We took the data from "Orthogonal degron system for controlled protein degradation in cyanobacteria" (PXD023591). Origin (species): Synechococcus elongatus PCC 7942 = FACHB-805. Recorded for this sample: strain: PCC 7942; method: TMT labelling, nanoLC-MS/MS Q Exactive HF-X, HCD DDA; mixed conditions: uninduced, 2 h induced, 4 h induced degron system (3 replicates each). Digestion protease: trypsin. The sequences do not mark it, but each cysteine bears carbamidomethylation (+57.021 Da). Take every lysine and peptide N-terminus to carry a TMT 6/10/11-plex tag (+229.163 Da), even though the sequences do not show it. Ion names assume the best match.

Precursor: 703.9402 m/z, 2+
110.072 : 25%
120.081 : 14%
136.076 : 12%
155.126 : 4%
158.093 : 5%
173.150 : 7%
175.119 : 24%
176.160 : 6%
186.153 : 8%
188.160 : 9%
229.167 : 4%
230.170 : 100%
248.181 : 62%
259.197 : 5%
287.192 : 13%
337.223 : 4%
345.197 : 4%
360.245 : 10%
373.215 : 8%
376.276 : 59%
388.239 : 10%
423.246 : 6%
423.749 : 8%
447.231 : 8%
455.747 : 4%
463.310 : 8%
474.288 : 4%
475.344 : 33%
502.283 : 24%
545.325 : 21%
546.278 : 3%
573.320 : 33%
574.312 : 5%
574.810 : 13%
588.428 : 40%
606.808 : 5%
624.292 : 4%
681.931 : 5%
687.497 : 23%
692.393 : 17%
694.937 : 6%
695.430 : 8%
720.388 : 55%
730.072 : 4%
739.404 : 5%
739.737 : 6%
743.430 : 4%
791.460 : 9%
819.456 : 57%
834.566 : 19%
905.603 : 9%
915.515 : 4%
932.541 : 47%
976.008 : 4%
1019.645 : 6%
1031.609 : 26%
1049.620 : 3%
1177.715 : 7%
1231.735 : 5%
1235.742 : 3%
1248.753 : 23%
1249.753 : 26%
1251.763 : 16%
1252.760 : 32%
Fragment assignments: {"376.276": "y1", "475.344": "y2", "588.428": "y3", "687.497": "y4", "834.566": "y5", "905.603": "y6", "1019.645": "y7", "287.192": "b1", "388.239": "b2", "502.283": "b3", "573.320": "b4", "720.388": "b5", "819.456": "b6", "932.541": "b7", "1031.609": "b8", "915.515": "b7-NH3", "259.197": "a1", "360.245": "a2", "474.288": "a3", "545.325": "a4", "692.393": "a5", "791.460": "a6", "694.937": "precursor-H2O 2+", "695.430": "precursor-NH3 2+", "120.081": "imm F", "230.170": "cleaved tag"}
Best match: GTNAFVLVK
Reliability: 99%
Other possibilities: n/a
Formula: C60[13C]8H113N13[15N]2O16 | Monoisotopic mass: 1405.8699 Da | Share of listed intensity explained: 63% | Bonds covered: 8 of 8 | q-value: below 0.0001 | Protein: Large ribosomal subunit protein uL10 (rplJ, Q31QK5) | Position in protein: 79-87 | Order not shown by the fragments: none